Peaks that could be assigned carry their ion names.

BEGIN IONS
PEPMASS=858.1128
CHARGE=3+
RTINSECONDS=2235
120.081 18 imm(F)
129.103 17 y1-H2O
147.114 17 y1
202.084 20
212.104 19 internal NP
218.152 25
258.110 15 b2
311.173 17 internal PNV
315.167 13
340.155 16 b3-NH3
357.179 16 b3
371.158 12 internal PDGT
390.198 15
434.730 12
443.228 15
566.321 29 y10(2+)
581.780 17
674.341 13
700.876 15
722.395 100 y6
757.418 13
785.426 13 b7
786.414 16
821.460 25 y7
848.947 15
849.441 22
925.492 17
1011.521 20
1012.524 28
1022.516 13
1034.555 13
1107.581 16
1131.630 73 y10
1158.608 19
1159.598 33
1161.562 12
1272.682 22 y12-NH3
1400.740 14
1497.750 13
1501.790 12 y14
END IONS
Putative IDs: {"QEVFPIATANPDGTPNVVPMTFVK": "highly likely"}
Monoisotopic mass: 2571.3043 Da
Error: +4.8 ppm
Backbone bonds with an ion: 8 of 23
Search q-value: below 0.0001
Organism: Acididesulfobacillus acetoxydans
Residues whose order the peaks leave open: Q1-E2, F4-A7, T8-N10, P11-T14, P15-V17, P19-V23

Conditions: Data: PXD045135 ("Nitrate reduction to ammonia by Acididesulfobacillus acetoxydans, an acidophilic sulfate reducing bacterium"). Sample organism: Acididesulfobacillus acetoxydans. Sample details: strain: DSM 29876; material: cells; medium: anoxic basal medium with glycerol and yeast extract; time: mid-exponential phase; treatment: nitrate as electron acceptor (20 mM nitrate). The digest was prepared with trypsin. The peptide ions were fragmented by HCD; the mass spectrometer was Orbitrap Exploris 480.